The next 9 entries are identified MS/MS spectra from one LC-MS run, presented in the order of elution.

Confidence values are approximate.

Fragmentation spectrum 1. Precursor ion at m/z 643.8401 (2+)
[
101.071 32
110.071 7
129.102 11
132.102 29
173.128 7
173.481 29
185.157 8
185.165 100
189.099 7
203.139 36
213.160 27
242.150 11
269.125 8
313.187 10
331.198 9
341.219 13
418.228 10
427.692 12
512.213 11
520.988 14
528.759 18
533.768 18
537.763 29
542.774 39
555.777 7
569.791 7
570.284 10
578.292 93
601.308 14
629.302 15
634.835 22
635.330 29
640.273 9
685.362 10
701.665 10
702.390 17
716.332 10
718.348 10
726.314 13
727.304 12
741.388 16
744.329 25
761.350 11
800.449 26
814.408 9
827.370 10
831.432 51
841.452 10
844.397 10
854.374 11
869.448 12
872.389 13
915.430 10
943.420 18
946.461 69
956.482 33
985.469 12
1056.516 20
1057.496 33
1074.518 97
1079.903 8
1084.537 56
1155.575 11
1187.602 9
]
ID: VLQDERQSQAL (confident)
Fragment ions: 132.102 -> y1 | 203.139 -> y2 | 331.198 -> y3 | 418.228 -> y4 | 702.390 -> y6 | 831.432 -> y7 | 946.461 -> y8 | 1074.518 -> y9 | 537.763 -> y9(2+) | 1187.602 -> y10 | 213.160 -> b2 | 341.219 -> b3 | 741.388 -> b6 | 869.448 -> b7 | 956.482 -> b8 | 1084.537 -> b9 | 542.774 -> b9(2+) | 1155.575 -> b10 | 578.292 -> b10(2+) | 313.187 -> y3-H2O | 685.362 -> y6-NH3 | 814.408 -> y7-NH3 | 1056.516 -> y9-H2O | 1057.496 -> y9-NH3 | 528.759 -> y9-H2O(2+) | 533.768 -> b9-H2O(2+) | 185.165 -> a2 | 841.452 -> a7 | 634.835 -> p-H2O(2+) | 635.330 -> p-NH3(2+) | 242.150 -> LQ internal | 101.071 -> Imm-Q

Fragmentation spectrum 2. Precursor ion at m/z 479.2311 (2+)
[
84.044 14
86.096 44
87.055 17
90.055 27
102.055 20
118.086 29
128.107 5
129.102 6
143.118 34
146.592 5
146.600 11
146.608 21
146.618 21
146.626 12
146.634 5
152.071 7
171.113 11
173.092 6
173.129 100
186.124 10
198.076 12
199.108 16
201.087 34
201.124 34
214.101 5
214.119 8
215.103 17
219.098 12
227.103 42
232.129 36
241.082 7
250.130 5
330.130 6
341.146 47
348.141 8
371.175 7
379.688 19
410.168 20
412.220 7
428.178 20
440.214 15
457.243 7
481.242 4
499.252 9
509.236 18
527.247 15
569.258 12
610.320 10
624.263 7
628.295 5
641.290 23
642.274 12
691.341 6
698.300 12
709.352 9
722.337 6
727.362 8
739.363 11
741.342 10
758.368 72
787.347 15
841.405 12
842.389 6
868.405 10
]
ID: GLPENVEEA (confident)
Fragment ions: 90.055 -> y1 | 219.098 -> y2 | 348.141 -> y3 | 787.347 -> y7 | 171.113 -> b2 | 610.320 -> b6 | 739.363 -> b7 | 868.405 -> b8 | 201.087 -> y2-H2O | 330.130 -> y3-H2O | 722.337 -> b7-NH3 | 143.118 -> a2 | 341.146 -> PEN internal | 440.214 -> PENV internal | 569.258 -> PENVE internal | 698.300 -> PENVEE internal | 84.044 -> Imm-E-H2O | 86.096 -> Imm-L/I | 87.055 -> Imm-N | 102.055 -> Imm-E

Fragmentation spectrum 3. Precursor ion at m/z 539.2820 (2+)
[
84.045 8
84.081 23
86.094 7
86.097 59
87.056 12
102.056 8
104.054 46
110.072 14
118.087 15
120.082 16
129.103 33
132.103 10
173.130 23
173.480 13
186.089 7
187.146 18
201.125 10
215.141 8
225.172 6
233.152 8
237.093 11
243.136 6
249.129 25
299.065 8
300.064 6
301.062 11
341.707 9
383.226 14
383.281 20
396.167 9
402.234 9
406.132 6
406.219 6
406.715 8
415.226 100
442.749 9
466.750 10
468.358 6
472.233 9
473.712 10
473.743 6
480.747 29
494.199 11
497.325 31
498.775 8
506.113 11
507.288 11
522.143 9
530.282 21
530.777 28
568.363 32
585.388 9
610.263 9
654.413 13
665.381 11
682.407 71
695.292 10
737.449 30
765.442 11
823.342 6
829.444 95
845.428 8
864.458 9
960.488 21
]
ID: RLINANM(ox)MV (confident)
Fragment ions: 118.087 -> y1 | 249.129 -> y2 | 396.167 -> y3 | 695.292 -> y6 | 383.281 -> b3 | 497.325 -> b4 | 568.363 -> b5 | 682.407 -> b6 | 341.707 -> b6(2+) | 829.444 -> b7 | 415.226 -> b7(2+) | 960.488 -> b8 | 480.747 -> b8(2+) | 665.381 -> b6-NH3 | 765.442 -> b7-CH4SO | 406.219 -> b7-H2O(2+) | 406.715 -> b7-NH3(2+) | 472.233 -> b8-NH3(2+) | 654.413 -> a6 | 507.288 -> p-CH4SO(2+) | 530.282 -> p-H2O(2+) | 530.777 -> p-NH3(2+) | 186.089 -> NA internal | 86.097 -> Imm-L/I | 87.056 -> Imm-N | 104.054 -> Imm-M

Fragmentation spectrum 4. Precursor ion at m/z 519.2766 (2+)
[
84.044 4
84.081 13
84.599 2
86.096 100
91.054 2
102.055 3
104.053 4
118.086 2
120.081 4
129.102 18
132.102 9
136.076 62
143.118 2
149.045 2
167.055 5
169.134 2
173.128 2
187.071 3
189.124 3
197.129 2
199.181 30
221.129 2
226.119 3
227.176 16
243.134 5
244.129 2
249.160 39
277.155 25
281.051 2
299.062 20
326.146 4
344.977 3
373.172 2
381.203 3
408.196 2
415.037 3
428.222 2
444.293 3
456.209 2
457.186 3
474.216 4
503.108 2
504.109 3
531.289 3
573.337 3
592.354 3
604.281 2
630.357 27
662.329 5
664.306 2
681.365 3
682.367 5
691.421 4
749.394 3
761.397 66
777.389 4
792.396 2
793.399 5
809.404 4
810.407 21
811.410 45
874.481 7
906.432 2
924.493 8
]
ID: YLMGERLGV (confident)
Fragment ions: 118.086 -> y1 | 444.293 -> y4 | 573.337 -> y5 | 630.357 -> y6 | 761.397 -> y7 | 381.203 -> y7(2+) | 874.481 -> y8 | 277.155 -> b2 | 408.196 -> b3 | 249.160 -> a2 | 187.071 -> GE internal | 474.216 -> MGER internal | 84.044 -> Imm-E-H2O | 86.096 -> Imm-L/I | 102.055 -> Imm-E | 104.053 -> Imm-M | 136.076 -> Imm-Y

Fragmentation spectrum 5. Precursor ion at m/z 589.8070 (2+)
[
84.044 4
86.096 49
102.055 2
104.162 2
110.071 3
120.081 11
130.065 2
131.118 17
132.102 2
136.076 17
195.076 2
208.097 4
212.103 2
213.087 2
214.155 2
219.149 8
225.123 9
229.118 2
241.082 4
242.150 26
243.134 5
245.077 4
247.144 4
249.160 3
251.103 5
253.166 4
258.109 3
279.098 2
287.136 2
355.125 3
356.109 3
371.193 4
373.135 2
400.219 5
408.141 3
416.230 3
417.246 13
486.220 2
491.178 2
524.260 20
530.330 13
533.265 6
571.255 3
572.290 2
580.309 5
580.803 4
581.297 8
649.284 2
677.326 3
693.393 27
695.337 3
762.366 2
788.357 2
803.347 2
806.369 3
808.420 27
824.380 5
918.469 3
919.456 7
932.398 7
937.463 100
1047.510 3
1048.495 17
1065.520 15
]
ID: IQEDYLREL (confident)
Fragment ions: 132.102 -> y1 | 417.246 -> y3 | 530.330 -> y4 | 693.393 -> y5 | 808.420 -> y6 | 937.463 -> y7 | 1065.520 -> y8 | 533.265 -> y8(2+) | 242.150 -> b2 | 371.193 -> b3 | 486.220 -> b4 | 649.284 -> b5 | 762.366 -> b6 | 918.469 -> b7 | 1047.510 -> b8 | 524.260 -> b8(2+) | 243.134 -> y2-H2O | 400.219 -> y3-NH3 | 919.456 -> y7-H2O | 1048.495 -> y8-NH3 | 225.123 -> b2-NH3 | 214.155 -> a2 | 580.803 -> p-H2O(2+) | 581.297 -> p-NH3(2+) | 245.077 -> ED internal | 251.103 -> DY-CO internal | 258.109 -> QE internal | 279.098 -> DY internal | 355.125 -> QED-H2O internal | 373.135 -> QED internal | 408.141 -> EDY internal | 84.044 -> Imm-E-H2O | 86.096 -> Imm-L/I | 102.055 -> Imm-E | 136.076 -> Imm-Y

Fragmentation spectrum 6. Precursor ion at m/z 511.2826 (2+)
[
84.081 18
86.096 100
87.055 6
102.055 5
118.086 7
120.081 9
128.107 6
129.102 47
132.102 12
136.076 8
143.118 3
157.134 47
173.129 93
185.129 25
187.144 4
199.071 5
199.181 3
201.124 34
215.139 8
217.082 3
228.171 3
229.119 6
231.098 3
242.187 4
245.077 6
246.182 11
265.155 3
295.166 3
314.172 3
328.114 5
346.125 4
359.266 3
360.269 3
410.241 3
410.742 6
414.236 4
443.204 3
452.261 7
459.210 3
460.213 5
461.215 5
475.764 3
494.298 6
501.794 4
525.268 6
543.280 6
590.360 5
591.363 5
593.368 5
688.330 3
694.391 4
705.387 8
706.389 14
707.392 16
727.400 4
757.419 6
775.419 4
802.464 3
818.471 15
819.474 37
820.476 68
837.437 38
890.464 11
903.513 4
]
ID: ALEDVKAYL (confident)
Fragment ions: 132.102 -> y1 | 295.166 -> y2 | 494.298 -> y4 | 593.368 -> y5 | 837.437 -> y7 | 475.764 -> y8(2+) | 185.129 -> b2 | 314.172 -> b3 | 727.400 -> b7 | 890.464 -> b8 | 157.134 -> a2 | 414.236 -> DVKA internal | 84.081 -> Imm-K-NH3 | 86.096 -> Imm-L/I | 102.055 -> Imm-E | 136.076 -> Imm-Y

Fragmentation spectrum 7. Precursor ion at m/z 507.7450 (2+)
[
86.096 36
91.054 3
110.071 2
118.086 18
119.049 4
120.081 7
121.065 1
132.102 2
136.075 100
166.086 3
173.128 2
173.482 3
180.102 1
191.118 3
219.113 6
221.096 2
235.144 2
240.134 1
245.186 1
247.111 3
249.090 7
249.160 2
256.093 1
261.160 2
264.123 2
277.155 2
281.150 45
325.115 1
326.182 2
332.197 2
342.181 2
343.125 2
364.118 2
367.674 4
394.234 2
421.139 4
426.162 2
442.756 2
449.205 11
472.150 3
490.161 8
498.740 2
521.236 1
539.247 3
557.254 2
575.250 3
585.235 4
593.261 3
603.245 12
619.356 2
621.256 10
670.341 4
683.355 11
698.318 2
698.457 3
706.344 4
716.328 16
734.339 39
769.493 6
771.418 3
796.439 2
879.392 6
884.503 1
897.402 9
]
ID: M(ox)TDGSIIYV (confident)
Fragment ions: 118.086 -> y1 | 281.150 -> y2 | 394.234 -> y3 | 249.090 -> b2 | 364.118 -> b3 | 421.139 -> b4 | 621.256 -> b6 | 734.339 -> b7 | 897.402 -> b8 | 490.161 -> b5-H2O | 557.254 -> b6-CH4SO | 603.245 -> b6-H2O | 670.341 -> b7-CH4SO | 716.328 -> b7-H2O | 879.392 -> b8-H2O | 221.096 -> a2 | 593.261 -> a6 | 706.344 -> a7 | 498.740 -> p-H2O(2+) | 249.160 -> IY-CO internal | 277.155 -> IY internal | 86.096 -> Imm-L/I | 136.075 -> Imm-Y
Likely interfering peptide: VM(ox)APRTVLL (2+, m/z 508.30): 132.102 -> y1 | 245.186 -> y2 | 247.111 -> b2 | 698.457 -> y6 | 769.493 -> y7 | 771.418 -> b7 | 884.503 -> b8

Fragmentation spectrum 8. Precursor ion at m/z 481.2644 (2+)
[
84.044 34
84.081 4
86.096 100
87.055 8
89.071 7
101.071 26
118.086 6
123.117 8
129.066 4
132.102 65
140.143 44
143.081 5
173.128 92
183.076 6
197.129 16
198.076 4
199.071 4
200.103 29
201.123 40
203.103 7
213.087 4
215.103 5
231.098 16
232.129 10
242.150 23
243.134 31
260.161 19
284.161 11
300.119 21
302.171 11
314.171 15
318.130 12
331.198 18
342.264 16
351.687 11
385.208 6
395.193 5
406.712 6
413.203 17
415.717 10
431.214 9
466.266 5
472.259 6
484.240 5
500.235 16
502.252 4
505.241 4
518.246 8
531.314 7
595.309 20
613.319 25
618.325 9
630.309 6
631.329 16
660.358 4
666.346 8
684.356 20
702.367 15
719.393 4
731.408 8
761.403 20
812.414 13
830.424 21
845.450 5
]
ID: SLTESIAQL (confident)
Fragment ions: 132.102 -> y1 | 260.161 -> y2 | 331.198 -> y3 | 531.314 -> y5 | 660.358 -> y6 | 761.403 -> y7 | 201.123 -> b2 | 302.171 -> b3 | 431.214 -> b4 | 518.246 -> b5 | 631.329 -> b6 | 702.367 -> b7 | 830.424 -> b8 | 242.150 -> y2-H2O | 243.134 -> y2-NH3 | 314.171 -> y3-NH3 | 284.161 -> b3-H2O | 413.203 -> b4-H2O | 500.235 -> b5-H2O | 613.319 -> b6-H2O | 684.356 -> b7-H2O | 812.414 -> b8-H2O | 173.128 -> a2 | 472.259 -> p-H2O(2+) | 200.103 -> AQ internal | 203.103 -> TE-CO internal | 213.087 -> TE-H2O internal | 231.098 -> TE internal | 300.119 -> TES-H2O internal | 318.130 -> TES internal | 84.044 -> Imm-E-H2O | 86.096 -> Imm-L/I | 101.071 -> Imm-Q

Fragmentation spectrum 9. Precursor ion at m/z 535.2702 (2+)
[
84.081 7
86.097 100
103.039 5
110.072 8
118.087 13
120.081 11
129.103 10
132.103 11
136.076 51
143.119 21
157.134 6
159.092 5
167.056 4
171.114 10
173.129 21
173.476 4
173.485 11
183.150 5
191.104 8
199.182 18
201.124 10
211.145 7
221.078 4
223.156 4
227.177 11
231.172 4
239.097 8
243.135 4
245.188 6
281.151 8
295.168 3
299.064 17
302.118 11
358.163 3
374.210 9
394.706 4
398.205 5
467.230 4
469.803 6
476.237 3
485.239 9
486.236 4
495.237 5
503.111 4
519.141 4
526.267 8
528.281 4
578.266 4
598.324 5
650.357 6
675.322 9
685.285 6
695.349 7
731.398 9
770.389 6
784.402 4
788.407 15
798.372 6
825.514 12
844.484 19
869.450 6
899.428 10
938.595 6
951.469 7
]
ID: GLDWLSHEL (confident)
Fragment ions: 132.103 -> y1 | 398.205 -> y3 | 485.239 -> y4 | 598.324 -> y5 | 784.402 -> y6 | 899.428 -> y7 | 171.114 -> b2 | 243.135 -> y2-H2O | 467.230 -> y4-H2O | 143.119 -> a2 | 526.267 -> p-H2O(2+) | 528.281 -> LDWL internal | 86.097 -> Imm-L/I | 110.072 -> Imm-H | 159.092 -> Imm-W

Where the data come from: Source species: Homo sapiens. Experimental condition: run type: fraction series; strain: SK-N-MC expressing HLA-A*02:01; material: cells; health: Ewing sarcoma; treatment: interferon gamma; dose: 100 IU/mL; time: 24 h; extract: HLA class I peptides (bb7.2 immunoprecipitation); fraction: 2. The peptides under study were measured in the absence of a protease digestion step. Fragment spectra were generated by HCD and measured on Orbitrap Fusion.